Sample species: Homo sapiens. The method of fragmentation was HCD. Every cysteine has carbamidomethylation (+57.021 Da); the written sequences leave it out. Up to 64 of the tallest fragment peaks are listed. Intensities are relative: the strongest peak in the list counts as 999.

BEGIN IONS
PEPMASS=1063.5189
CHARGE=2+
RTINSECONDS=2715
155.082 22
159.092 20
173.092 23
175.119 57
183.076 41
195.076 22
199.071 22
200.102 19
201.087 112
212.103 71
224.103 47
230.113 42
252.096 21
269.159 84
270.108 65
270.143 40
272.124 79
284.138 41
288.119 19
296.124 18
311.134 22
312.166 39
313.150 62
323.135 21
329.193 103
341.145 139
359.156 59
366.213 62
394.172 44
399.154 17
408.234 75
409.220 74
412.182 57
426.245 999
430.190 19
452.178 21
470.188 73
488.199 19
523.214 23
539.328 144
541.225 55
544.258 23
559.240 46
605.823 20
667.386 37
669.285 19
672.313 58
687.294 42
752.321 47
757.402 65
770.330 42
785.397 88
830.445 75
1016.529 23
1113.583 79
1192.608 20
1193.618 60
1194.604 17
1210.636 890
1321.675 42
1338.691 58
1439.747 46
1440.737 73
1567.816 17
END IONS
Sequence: Q(+0.98)SAAEAQTQPPWYQLPPGR - very strong
Formula: C95H140N26O30; Matched intensity: 84%; Protein: Leukocyte receptor cluster member 1 (LENG1, Q96BZ8); Residues: 119-137; Observed mass: 2125.023 Da; Residues the ladder does not order: Q1-A3, P17-G18
Peak assignments: 155.082 = internal PG, 159.092 = W immonium, 173.092 = internal AE-CO, 175.119 = y1, 183.076 = internal AE-H2O, 199.071 = b2-H2O, 200.102 = internal AQ, 201.087 = internal AE, 212.103 = internal QT-H2O, 230.113 = internal QT, 270.108 = b3-H2O, 272.124 = internal AAE, 284.138 = internal PW, 288.119 = b3, 312.166 = y3-NH3, 329.193 = y3, 341.145 = b4-H2O, 359.156 = b4, 408.234 = y4-H2O, 409.220 = y4-NH3, 426.245 = y4, 430.190 = internal EAQT, 470.188 = b5-H2O, 488.199 = b5, 539.328 = y5, 541.225 = b6-H2O, 544.258 = internal PPWY, 559.240 = b6, 605.823 = y10++, 667.386 = y6, 669.285 = b7-H2O, 672.313 = internal PPWYQ, 687.294 = b7, 770.330 = b8-H2O, 785.397 = internal PPWYQL, 830.445 = y7, 1016.529 = y8, 1113.583 = y9, 1193.618 = y10-NH3, 1210.636 = y10, 1321.675 = y11-NH3, 1338.691 = y11, 1439.747 = y12, 1567.816 = y13